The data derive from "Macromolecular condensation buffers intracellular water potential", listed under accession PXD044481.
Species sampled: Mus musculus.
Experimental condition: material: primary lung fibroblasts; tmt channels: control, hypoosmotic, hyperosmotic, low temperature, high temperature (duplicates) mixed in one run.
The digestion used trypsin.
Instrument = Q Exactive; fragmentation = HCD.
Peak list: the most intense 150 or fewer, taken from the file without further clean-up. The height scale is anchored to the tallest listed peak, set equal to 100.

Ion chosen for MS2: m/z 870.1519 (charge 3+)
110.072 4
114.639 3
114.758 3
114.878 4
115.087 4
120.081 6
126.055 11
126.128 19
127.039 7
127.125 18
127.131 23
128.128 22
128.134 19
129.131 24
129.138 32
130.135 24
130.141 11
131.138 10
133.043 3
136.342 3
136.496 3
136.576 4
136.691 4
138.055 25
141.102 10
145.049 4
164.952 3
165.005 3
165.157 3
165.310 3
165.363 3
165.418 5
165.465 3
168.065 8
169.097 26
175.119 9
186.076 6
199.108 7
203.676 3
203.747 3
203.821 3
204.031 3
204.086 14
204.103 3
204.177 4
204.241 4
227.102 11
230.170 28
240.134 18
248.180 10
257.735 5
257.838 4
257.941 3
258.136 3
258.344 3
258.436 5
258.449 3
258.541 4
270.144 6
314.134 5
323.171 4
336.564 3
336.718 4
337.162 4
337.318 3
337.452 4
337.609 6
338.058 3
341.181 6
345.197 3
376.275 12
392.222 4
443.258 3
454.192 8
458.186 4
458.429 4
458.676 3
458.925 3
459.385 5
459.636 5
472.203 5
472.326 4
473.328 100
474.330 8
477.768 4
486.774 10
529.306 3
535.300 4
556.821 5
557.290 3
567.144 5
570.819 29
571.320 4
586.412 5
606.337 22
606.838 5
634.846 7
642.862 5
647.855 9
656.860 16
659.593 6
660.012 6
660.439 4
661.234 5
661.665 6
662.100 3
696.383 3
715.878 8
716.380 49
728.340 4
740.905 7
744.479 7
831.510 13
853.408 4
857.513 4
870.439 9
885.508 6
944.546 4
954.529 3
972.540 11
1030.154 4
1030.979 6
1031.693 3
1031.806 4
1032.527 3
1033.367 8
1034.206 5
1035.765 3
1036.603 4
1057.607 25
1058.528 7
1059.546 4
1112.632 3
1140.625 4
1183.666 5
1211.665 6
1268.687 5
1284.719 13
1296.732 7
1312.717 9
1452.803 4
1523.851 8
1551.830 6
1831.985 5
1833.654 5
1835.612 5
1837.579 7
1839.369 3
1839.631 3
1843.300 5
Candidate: (+229.16)-RAASAAGASPAATPAAPESGTIPK(+229.16)
Reliability: 99%
Mods: a TMT 6/10/11-plex tag on the N-terminus and a TMT 6/10/11-plex tag on K24; Calculated mass: 2607.4386 Da; Precursor error: -1.8 ppm; Protein: Alkyldihydroxyacetonephosphate synthase, peroxisomal (Agps, Q8C0I1); Position in protein: 49-72; Observed mass: 2607.434 Da; Order not fixed by the main ion series: R1-A8, P14-A15, P17-E18, G20-T21
Interpreted peaks:
y2+	473.328
reporter ion	129.138
b11++	570.819
whole tag	230.170
y8+	1057.607
reporter ion	130.135
reporter ion	129.131
reporter ion	127.131
b12++	606.337
reporter ion	128.128
reporter ion	126.128
reporter ion	128.134
reporter ion	127.125
PAA internal	240.134
b13++	656.860
a13+	1284.719
y6+	831.510
y1+	376.275
b9+	972.540
reporter ion	130.141
b9++	486.774
reporter ion	131.138
b13-H2O++	647.855
b13+	1312.717
a16+	1523.851
y2+ M+1	474.330
y5+	744.479
b15++	740.905
y11+	1296.732
ATP internal	270.144
b16+	1551.830
PAAT internal	341.181
b8+	885.508
b12+	1211.665
y3+	586.412
PES internal	314.134
b12++ M+1	606.838
a12+	1183.666
PESGT internal	472.203
b10++	535.300
b11+	1140.625
a8+	857.513
b9-H2O++	477.768
b11++ M+1	571.320
a9+	944.546
b9-H2O+	954.529
a11+	1112.632
b8++	443.258
y8++	529.306
b14-H2O++	696.383